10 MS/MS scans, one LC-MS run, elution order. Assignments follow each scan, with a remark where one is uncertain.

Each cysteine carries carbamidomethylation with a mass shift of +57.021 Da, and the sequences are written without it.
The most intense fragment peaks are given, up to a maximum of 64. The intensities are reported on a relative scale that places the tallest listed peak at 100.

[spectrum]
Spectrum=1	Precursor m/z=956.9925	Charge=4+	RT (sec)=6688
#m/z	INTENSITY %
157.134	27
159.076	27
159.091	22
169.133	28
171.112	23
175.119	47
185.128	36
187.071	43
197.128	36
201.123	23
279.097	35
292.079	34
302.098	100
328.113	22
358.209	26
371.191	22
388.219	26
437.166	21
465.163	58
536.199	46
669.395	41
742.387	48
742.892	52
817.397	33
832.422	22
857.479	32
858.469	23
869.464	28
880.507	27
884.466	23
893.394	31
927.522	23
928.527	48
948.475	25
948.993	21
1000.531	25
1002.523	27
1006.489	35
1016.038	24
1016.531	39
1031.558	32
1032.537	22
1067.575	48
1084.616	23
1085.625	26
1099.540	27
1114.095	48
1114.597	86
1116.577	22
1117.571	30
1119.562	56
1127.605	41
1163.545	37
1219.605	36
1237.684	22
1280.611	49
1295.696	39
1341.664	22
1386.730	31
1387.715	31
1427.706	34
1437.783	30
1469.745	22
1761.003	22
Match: no reliable match

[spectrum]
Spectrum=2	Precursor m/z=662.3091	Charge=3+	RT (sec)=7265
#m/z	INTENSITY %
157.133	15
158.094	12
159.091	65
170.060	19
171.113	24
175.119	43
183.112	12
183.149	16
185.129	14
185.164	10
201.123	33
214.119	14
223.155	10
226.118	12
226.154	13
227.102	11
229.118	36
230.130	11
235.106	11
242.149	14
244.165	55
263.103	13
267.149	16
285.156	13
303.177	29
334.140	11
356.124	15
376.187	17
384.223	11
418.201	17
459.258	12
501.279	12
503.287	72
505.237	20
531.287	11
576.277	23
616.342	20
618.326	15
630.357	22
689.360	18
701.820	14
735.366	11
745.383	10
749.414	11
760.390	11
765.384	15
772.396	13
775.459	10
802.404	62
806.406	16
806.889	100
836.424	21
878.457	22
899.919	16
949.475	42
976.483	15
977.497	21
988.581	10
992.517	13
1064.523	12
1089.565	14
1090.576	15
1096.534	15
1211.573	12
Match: not identified

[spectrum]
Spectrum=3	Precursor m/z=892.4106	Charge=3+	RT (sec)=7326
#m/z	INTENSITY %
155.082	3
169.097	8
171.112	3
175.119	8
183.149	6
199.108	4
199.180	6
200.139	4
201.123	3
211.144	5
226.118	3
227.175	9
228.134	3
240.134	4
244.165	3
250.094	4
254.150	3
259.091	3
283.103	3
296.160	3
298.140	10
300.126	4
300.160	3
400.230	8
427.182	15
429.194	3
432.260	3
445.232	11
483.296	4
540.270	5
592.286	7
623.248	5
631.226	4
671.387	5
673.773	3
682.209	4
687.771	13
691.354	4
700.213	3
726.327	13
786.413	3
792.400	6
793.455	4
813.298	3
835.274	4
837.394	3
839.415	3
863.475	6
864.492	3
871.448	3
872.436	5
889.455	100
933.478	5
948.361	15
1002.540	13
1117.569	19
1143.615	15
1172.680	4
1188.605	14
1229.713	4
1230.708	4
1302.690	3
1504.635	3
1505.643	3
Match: not identified

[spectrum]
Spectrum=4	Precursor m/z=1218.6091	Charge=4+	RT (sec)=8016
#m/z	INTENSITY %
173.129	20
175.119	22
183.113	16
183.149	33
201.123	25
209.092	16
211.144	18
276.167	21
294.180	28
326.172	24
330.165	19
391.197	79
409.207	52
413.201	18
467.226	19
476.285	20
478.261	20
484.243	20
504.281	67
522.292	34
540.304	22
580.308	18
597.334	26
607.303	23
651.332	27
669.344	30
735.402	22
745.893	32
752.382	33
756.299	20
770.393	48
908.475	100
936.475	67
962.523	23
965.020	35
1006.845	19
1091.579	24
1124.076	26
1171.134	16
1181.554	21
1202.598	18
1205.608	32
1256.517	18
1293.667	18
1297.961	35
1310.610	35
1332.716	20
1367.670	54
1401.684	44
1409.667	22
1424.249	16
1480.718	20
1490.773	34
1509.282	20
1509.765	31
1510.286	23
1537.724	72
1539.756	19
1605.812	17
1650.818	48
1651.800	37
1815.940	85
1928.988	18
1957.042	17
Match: no peptide assigned

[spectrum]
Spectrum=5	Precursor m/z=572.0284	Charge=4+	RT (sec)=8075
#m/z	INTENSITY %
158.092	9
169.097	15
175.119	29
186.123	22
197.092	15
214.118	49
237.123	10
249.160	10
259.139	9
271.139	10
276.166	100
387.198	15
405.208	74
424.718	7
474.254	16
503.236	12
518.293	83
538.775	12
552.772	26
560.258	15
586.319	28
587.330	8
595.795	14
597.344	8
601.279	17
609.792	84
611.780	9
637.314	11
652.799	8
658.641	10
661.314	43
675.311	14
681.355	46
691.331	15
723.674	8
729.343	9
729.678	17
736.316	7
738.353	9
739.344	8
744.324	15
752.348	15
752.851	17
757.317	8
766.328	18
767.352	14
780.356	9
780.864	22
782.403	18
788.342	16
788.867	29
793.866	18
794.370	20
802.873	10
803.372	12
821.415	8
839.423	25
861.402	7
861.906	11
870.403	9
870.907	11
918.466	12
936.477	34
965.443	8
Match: unidentified

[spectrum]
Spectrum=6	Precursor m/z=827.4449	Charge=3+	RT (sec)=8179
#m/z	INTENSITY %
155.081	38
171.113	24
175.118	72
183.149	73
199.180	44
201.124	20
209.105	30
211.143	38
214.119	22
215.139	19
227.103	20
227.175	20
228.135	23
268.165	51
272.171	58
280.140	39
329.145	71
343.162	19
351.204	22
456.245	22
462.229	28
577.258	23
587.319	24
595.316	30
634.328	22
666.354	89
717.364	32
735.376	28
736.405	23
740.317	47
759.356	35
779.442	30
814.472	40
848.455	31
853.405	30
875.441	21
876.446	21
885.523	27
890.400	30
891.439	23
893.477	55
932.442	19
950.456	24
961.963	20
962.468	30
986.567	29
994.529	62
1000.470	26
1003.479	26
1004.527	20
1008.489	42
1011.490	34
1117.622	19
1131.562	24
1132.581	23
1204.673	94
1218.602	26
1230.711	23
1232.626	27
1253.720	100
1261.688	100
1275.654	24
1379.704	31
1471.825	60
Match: not identified
A peptide near this m/z would explain some peaks: AHAPGTVTLCPLGPLTNIATAFTR, charge 3, m/z 827.11; its peaks: 175.118 y1 | 209.105 b2 | 280.140 b3 | 595.316 y5 | 634.328 b7 | 666.354 y6 | 735.376 b8 | 779.442 y7 | 994.529 y9 | 1008.489 b10 | 1204.673 y11 | 1261.688 y12 | 1275.654 b13 | 1471.825 y14

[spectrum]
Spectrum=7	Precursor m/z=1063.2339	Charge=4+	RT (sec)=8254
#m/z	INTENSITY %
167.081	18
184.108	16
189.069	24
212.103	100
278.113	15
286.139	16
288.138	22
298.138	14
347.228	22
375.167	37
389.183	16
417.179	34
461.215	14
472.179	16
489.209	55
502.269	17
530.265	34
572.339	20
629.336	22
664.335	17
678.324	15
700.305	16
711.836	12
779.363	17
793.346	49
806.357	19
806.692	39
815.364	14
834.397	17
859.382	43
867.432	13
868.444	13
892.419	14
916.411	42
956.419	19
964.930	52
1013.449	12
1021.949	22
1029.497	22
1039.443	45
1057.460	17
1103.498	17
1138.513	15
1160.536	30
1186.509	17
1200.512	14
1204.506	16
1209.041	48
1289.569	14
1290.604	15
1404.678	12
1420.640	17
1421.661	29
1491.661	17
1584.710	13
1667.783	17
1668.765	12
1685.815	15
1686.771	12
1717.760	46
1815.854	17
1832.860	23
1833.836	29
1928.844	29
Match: none found
A peptide near this m/z would explain some peaks: MGVEIVPSHNELDYTFPNYNPNPEAMEMLHDMADTVK, charge 4, m/z 1062.98; its peaks: 189.069 b2 | 288.138 b3 | 347.228 y3 | 417.179 b4 | 530.265 b5 | 629.336 b6 | 664.335 y6 | 779.363 y7 | 1029.497 y9 | 1160.536 y10 | 1491.661 y13 | 1717.760 y15 | 1832.860 b16 | 1928.844 y17

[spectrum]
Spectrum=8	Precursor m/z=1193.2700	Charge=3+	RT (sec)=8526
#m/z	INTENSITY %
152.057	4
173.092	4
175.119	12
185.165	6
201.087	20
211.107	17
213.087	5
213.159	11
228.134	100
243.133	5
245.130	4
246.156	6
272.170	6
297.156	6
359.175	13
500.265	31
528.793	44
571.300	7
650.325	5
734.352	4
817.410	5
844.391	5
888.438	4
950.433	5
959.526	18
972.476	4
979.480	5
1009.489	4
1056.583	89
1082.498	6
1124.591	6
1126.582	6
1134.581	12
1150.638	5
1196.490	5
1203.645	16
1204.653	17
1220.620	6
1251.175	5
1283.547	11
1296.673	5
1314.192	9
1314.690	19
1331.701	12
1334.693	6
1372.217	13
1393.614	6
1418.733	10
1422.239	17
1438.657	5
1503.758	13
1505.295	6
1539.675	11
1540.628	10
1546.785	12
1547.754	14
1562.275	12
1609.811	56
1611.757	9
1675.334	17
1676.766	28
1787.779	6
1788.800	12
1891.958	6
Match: no peptide assigned
A peptide near this m/z would explain some peaks: VQMPDYTDQAELARVEAQLSQFPPLVFAGEAR, charge 3, m/z 1192.93; its peaks: 175.119 y1 | 228.134 b2 | 246.156 y2 | 359.175 b3 | 650.325 y6 | 959.526 y9 | 1056.583 y10 | 1203.645 y11 | 1418.733 y13

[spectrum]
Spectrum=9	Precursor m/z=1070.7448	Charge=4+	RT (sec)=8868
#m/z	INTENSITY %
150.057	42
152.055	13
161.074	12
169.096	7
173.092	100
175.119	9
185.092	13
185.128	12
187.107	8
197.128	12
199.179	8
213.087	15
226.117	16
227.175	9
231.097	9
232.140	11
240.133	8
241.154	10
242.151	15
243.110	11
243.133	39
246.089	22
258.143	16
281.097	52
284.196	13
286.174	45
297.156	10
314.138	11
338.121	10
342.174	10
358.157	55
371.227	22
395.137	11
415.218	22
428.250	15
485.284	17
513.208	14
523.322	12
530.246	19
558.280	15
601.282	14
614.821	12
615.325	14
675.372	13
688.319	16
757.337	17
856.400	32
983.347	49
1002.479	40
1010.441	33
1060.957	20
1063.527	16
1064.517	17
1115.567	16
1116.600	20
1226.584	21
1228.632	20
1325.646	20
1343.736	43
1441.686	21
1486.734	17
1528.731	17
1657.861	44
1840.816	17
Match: unknown

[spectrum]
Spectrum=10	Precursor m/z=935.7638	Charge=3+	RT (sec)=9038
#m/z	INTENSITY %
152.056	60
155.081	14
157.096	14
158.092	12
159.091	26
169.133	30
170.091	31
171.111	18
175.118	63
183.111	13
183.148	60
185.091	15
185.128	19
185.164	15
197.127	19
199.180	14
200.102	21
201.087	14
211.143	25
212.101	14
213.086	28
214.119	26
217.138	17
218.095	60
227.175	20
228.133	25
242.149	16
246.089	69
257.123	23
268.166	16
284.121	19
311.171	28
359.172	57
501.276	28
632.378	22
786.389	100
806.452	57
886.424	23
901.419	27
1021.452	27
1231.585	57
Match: none found

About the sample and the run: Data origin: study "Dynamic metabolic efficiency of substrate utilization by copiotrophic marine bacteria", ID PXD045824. The study covers Alteromonas macleodii and Ruegeria pomeroyi DSS-3. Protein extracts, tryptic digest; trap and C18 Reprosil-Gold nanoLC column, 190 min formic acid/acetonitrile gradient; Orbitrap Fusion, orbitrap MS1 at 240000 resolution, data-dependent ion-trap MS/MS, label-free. Experimental condition: strain: DSS-3; material: cells; medium: glucose + acetate. Proteolysis: trypsin. The mass spectrometer was Orbitrap Fusion.